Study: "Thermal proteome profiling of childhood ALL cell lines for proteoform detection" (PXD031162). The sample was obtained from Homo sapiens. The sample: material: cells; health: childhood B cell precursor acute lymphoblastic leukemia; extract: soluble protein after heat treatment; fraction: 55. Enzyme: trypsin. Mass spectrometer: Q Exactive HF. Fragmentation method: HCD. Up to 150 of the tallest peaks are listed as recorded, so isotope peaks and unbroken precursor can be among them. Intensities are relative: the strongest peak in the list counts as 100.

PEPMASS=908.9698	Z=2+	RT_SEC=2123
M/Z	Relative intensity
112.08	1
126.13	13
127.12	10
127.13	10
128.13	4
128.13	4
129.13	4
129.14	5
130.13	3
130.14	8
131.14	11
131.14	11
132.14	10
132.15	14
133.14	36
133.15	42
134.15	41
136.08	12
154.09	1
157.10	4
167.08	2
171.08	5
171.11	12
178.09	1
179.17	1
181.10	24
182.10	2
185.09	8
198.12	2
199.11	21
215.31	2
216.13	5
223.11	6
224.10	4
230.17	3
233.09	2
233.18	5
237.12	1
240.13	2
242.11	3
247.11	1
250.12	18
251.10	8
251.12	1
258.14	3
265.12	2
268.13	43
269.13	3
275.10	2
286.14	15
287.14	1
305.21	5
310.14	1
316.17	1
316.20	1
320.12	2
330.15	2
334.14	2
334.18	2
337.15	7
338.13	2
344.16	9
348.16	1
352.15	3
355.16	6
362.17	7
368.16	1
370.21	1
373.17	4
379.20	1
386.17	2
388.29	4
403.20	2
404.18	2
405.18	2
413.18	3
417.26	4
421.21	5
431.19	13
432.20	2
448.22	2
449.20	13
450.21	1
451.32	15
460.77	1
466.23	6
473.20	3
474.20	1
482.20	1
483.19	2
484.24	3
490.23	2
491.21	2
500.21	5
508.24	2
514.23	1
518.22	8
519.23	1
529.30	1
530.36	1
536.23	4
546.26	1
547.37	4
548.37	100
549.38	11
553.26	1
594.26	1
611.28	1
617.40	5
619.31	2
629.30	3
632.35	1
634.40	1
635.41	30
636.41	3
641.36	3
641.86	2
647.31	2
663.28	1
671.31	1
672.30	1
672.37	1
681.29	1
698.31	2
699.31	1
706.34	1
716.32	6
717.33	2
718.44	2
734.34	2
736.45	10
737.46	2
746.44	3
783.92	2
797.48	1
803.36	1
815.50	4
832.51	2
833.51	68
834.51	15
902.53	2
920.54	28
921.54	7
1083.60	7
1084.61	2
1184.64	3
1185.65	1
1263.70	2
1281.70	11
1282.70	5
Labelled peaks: 451.32 (y(1) +K(+304.21)); 548.37 (y(2) +P); 635.41 (y(3) +S); 736.45 (y(4) +T); 833.51 (y(5) +P); 920.54 (y(6) +S); 1083.60 (y(7) +Y); 1184.64 (y(8) +T); 1281.70 (y(9) +P); 641.36 (y(9)^2); 783.92 (y(12)^2 +PTS); 251.10 (b(2) +YS); 348.16 (b(3) +P); 449.20 (b(4) +T); 536.23 (b(5) +S); 734.34 (b(7) +PT); 530.36 (y(2)-18); 617.40 (y(3)-18); 718.44 (y(4)-18); 815.50 (y(5)-18); 902.53 (y(6)-18); 1263.70 (y(9)-18); 632.35 (y(9)-18^2); 233.09 (b(2)-18); 330.15 (b(3)-18); 431.19 (b(4)-18); 518.22 (b(5)-18); 716.32 (b(7)-18); 223.11 (a(2)); 421.21 (a(4)); 508.24 (a(5)); 706.34 (a(7)); 157.10 (int(SP-28)); 167.08 (int(SP-18)); 171.11 (int(PT-28)); 181.10 (int(PT-18)); 185.09 (int(SP)); 199.11 (int(PT)); 237.12 (int(TY-28)); 247.11 (int(TY-18)); 265.12 (int(TY)); 268.13 (int(SPT-18)); 286.14 (int(SPT)); 334.14 (int(TYS-18)); 344.16 (int(PTY-18)); 352.15 (int(TYS)); 362.17 (int(PTY)); 373.17 (int(SPTS)); 484.24 (int(PTSPT)); 546.26 (int(PTYSP)); 647.31 (int(PTSPTY)); 136.08 (Imm-Y); 305.21 (whole tag); 126.13 (tag reporter); 127.12 (tag reporter); 127.13 (tag reporter); 128.13 (tag reporter); 128.13 (tag reporter); 129.13 (tag reporter); 129.14 (tag reporter); 130.13 (tag reporter); 130.14 (tag reporter); 131.14 (tag reporter); 131.14 (tag reporter); 132.14 (tag reporter); 132.15 (tag reporter); 133.14 (tag reporter); 133.15 (tag reporter); 134.15 (tag reporter); 182.10 (int(PT-18) iso1); 269.13 (int(SPT-18) iso1); 287.14 (int(SPT) iso1); 432.20 (b(4)-18 iso1); 450.21 (b(4) iso1); 519.23 (b(5)-18 iso1); 549.38 (y(2) iso1); 636.41 (y(3) iso1); 641.86 (y(9)^2 iso1); 717.33 (b(7)-18 iso1); 737.46 (y(4) iso1); 834.51 (y(5) iso1); 921.54 (y(6) iso1); 1084.61 (y(7) iso1); 1185.65 (y(8) iso1); 1282.70 (y(9) iso1)
Match: YSPTSPTYSPTSPK(+304.21)
Chance of being right: 0.99
Alternative assignments: none found
Modified residues: a TMTpro tag on K14 | Matched intensity: 84% | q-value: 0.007 | Protein: DNA-directed RNA polymerase II subunit RPB1 (POLR2A, P24928) | Taxon: Homo sapiens